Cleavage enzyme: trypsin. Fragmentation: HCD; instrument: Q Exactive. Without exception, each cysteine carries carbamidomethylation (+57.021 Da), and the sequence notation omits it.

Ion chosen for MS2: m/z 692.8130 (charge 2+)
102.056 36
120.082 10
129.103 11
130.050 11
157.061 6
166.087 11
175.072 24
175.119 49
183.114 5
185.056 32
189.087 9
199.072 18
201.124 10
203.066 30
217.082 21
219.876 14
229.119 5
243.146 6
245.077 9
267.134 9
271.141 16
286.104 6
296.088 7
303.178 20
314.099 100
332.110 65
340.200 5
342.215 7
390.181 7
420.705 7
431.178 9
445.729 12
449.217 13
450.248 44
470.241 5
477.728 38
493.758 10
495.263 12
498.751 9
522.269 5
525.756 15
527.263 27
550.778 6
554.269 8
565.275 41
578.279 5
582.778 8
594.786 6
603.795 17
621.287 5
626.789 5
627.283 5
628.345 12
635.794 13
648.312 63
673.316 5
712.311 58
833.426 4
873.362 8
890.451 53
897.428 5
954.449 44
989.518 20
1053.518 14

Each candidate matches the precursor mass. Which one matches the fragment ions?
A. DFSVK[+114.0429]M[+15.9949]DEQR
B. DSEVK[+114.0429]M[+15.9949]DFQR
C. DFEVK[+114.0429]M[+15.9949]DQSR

B (DSEVK[+114.0429]M[+15.9949]DFQR). Count of matched b and y ions: 2 for A, 13 for B and 1 for C.

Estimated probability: 0.99
Annotated peaks: 175.119 = y1, 303.178 = y2, 450.248 = y3, 565.275 = y4, 712.311 = y5, 954.449 = y6, 477.728 = y6^2, 1053.518 = y7, 527.263 = y7^2, 203.066 = b2, 332.110 = b3, 431.178 = b4, 673.316 = b5, 648.312 = y5-CH4SO, 890.451 = y6-CH4SO, 445.729 = y6-CH4SO^2, 989.518 = y7-CH4SO, 495.263 = y7-CH4SO^2, 582.778 = y8-H2O^2, 626.789 = y9-NH3^2, 185.056 = b2-H2O, 314.099 = b3-H2O, 175.072 = a2, 189.087 = internal SE-CO, 199.072 = internal SE-H2O, 201.124 = internal EV-CO, 217.082 = internal SE, 229.119 = internal EV, 342.215 = internal VK[+114.0429], 390.181 = internal K[+114.0429]M[+15.9949], 102.056 = immonium E, 120.082 = immonium F